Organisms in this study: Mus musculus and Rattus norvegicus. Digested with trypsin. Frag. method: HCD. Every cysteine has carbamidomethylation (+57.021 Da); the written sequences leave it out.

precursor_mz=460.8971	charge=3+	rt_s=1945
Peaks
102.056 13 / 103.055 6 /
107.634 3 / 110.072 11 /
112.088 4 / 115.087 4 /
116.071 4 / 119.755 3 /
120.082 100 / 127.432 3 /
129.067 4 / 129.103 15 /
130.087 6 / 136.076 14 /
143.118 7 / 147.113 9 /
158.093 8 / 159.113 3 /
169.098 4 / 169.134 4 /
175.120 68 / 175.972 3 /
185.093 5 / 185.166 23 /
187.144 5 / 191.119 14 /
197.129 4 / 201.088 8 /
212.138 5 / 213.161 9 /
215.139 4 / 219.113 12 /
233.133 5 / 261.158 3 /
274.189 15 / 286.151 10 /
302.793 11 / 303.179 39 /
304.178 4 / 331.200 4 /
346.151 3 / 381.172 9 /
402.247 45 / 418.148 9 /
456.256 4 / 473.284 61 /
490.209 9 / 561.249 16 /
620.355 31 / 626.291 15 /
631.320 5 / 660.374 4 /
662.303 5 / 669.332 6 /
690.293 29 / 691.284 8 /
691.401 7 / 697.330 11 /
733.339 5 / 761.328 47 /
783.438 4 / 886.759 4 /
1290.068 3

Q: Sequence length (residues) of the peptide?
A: A total of 13 residues.

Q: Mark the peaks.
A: y(1) +R at 175.120, y(3) +GA at 303.179, y(4) +V at 402.247, y(5) +A at 473.284, y(6) +F at 620.355, y(7) +A at 691.401, b(4) at 490.209, b(5) +A at 561.249, b(6) +E at 690.293, b(7) +A at 761.328, b(7)++ at 381.172, y(1)-NH3 at 158.093, y(3)-NH3 at 286.151, y(5)-NH3 at 456.256, b(6)-CH4SO at 626.291, b(7)-CH4SO at 697.330, a(7) at 733.339, int. GA at 129.067, int. AF-CO at 191.119, int. EA at 201.088, int. AF at 219.113, imm(E) at 102.056, imm(R-NH3) at 112.088, imm(F) at 120.082

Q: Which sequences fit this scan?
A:
- M(+15.99)RGEAEAFAVGAR, 0.99